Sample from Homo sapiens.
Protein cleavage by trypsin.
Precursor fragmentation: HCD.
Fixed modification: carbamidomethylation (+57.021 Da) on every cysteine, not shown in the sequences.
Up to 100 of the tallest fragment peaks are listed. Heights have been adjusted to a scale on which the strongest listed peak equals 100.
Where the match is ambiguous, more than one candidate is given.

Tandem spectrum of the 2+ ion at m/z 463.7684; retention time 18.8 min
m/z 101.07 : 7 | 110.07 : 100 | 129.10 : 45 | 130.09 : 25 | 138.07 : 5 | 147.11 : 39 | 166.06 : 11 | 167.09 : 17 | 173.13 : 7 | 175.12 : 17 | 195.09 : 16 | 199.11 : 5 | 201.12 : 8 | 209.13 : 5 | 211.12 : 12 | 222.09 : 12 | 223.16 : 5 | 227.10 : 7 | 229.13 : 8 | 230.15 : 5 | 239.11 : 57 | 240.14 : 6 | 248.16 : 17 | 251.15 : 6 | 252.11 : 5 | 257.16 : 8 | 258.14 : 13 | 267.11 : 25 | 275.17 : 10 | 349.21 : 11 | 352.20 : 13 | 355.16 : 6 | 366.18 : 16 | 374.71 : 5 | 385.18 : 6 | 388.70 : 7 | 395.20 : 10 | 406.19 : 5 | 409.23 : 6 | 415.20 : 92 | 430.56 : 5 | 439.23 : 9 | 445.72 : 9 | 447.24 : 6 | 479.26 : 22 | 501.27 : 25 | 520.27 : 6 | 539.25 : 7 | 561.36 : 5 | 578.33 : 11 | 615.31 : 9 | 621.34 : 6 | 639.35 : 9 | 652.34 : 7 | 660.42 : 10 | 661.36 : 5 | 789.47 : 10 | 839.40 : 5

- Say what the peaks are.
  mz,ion
110.07,immonium H
129.10,y(1)-H2O
130.09,y(1)-NH3
147.11,y(1)
173.13,internal VT-CO
201.12,internal VT
230.15,y(2)-H2O
239.11,a(2)
240.14,b(4)^2
248.16,y(2)
267.11,b(2)
349.21,y(3)
366.18,b(3)
479.26,b(4)
561.36,y(5)
578.33,b(5)
660.42,y(6)
789.47,y(7)

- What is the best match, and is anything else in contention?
  - HEVLVTTK (very strong, 99%)

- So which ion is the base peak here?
  m/z 110.07, ion immonium H, the immonium ion of histidine.